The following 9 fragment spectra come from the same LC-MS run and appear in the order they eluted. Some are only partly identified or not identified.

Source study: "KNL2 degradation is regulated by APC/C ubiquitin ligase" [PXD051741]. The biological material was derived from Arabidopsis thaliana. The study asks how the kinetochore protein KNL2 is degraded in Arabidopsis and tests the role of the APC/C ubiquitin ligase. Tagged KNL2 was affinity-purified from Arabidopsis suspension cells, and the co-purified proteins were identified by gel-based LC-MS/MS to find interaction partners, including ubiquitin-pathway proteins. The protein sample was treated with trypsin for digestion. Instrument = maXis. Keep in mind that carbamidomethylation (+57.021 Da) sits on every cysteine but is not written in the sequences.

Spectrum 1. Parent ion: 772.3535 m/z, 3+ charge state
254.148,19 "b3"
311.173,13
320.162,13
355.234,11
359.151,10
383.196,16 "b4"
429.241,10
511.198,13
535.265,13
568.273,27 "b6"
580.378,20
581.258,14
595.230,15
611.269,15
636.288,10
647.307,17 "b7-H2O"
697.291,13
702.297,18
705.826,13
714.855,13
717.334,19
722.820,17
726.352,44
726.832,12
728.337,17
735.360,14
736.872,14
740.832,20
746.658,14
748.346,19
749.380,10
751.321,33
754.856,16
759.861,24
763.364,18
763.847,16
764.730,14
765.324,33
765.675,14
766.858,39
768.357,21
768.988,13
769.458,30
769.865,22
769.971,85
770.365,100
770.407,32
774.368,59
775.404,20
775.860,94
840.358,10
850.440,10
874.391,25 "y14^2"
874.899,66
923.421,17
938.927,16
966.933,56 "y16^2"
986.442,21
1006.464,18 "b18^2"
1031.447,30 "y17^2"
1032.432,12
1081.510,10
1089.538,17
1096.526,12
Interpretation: GPVEGQPMDVEENKKEEDER (uncertain)

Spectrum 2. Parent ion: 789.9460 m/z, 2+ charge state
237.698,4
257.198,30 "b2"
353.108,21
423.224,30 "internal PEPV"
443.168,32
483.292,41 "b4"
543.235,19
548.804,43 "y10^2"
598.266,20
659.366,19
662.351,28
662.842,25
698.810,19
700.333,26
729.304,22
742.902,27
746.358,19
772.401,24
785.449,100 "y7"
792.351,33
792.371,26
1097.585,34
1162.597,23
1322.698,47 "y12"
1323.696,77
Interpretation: KKPEPVDGPLLTER (uncertain)

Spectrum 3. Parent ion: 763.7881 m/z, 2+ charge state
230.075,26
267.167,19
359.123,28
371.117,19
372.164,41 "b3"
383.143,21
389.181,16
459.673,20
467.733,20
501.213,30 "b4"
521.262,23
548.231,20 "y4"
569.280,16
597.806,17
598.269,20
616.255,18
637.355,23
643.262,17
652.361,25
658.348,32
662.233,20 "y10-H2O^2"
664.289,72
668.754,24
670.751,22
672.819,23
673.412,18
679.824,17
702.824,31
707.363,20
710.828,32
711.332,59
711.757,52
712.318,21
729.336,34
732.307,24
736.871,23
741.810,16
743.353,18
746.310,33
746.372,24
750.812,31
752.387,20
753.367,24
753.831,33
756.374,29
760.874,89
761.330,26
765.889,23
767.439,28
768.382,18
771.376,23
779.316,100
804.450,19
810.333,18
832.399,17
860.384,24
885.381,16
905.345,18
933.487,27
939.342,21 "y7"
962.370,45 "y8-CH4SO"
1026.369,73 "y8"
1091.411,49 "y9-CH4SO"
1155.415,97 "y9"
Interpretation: NAWESM(+15.99)DEEDER (probable)
Chemical formula: C60H87N17O28S
Monoisotopic mass: 1525.5627 Da
Cleavages seen: 4 of 11
Source protein: Coatomer subunit gamma (At4g34450, Q0WW26)

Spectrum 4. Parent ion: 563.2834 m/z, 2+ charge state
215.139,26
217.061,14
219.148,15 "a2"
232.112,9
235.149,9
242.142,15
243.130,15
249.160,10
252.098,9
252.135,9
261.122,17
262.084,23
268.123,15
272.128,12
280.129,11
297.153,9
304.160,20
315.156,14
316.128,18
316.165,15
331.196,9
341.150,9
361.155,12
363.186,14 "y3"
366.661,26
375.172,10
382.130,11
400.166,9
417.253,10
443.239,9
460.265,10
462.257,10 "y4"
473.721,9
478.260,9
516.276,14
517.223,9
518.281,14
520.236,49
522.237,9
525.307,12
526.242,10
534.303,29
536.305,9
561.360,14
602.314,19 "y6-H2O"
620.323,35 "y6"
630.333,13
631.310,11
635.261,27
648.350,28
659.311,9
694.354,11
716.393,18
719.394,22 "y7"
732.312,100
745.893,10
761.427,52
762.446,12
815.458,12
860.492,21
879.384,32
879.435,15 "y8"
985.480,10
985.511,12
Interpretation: VFCVGTVDTK (probable)
Chemical formula: C49H80N12O16S
Monoisotopic mass: 1124.5536 Da
Cleavages seen: 5 of 9

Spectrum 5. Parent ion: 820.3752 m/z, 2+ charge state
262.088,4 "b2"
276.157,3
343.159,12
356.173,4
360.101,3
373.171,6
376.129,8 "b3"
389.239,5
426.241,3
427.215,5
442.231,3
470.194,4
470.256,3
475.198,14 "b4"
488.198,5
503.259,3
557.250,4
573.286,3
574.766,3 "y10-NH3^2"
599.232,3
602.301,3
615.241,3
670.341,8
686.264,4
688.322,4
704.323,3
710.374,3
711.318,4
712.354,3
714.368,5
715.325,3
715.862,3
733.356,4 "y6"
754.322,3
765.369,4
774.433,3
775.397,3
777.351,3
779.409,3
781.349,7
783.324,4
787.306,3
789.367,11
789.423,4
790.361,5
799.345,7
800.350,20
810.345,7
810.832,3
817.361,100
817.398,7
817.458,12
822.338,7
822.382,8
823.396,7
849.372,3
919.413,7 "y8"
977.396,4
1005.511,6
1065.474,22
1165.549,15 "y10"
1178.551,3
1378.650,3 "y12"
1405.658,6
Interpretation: CTNVVFADDNETVR (probable)
Chemical formula: C67H106N20O26S
Monoisotopic mass: 1638.7308 Da
Cleavages seen: 5 of 13

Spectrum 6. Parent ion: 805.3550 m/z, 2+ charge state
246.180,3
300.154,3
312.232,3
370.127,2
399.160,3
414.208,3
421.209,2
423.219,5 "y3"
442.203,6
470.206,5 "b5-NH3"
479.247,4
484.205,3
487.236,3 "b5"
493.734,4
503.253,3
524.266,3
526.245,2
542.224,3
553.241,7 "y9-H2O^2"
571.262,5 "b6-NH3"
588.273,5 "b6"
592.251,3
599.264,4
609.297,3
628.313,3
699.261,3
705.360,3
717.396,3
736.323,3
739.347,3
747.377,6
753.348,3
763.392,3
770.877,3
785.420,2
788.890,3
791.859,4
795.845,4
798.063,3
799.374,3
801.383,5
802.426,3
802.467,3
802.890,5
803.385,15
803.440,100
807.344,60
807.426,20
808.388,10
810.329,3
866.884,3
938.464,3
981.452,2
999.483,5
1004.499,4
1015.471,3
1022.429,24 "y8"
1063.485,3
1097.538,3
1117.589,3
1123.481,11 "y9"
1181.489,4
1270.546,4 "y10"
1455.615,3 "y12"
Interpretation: GPANFTPDEEEEFK (probable)
Chemical formula: C71H100N16O27
Monoisotopic mass: 1608.6944 Da
Cleavages seen: 5 of 13

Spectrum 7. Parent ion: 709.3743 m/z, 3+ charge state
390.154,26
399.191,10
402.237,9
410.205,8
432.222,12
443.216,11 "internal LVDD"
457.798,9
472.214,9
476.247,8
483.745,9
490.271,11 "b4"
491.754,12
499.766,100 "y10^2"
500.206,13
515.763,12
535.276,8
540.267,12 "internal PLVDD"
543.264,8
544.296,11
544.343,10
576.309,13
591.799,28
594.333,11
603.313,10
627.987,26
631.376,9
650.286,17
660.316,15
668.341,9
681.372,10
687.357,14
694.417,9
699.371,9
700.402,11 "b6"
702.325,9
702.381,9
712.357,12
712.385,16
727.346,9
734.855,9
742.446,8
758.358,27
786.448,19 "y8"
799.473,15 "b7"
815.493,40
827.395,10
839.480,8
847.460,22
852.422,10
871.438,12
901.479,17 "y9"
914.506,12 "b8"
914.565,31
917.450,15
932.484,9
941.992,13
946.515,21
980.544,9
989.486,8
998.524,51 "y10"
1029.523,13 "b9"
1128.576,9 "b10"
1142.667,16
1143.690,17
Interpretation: DFKVPLVDDVPDNGNLIGAK (probable)
Chemical formula: C95H152N24O31
Monoisotopic mass: 2125.1055 Da
Cleavages seen: 8 of 19
Apparently also in the isolation window: FQDLVALSLIGNK/2 at m/z 709.41, with y5 544.343, b5 603.313, y6 631.376, y8 815.493, y9 914.565

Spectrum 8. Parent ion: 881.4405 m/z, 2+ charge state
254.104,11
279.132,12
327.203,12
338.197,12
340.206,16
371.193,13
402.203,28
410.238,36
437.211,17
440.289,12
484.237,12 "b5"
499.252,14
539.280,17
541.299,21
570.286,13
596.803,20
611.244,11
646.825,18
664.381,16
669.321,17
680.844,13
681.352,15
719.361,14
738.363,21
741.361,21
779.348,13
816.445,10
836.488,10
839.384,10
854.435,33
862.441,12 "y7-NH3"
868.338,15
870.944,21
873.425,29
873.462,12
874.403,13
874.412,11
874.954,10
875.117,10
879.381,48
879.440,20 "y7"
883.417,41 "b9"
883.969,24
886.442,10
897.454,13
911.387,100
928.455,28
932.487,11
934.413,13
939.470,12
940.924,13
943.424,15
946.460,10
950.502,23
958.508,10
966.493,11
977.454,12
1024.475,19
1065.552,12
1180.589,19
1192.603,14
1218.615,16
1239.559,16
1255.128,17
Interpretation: IPSGEVWGGNPAKFM(+15.99)R (uncertain); VINESKGSFSVYSESK picked at isotope +1 (outside chance)

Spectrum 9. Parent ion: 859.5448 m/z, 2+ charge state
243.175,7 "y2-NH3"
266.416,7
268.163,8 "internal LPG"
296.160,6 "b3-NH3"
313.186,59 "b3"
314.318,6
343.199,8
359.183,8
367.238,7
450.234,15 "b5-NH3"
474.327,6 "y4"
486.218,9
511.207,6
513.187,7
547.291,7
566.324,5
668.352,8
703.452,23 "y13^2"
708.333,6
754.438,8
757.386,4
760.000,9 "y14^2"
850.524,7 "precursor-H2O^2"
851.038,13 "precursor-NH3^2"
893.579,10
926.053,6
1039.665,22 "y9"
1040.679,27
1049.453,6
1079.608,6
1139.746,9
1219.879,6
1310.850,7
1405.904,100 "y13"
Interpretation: QALPGLVPLLLETLLK (probable)
Chemical formula: C82H144N18O21
Monoisotopic mass: 1717.0753 Da
Cleavages seen: 4 of 15
Source protein: Importin subunit beta-1 (KPNB1, Q9FJD4)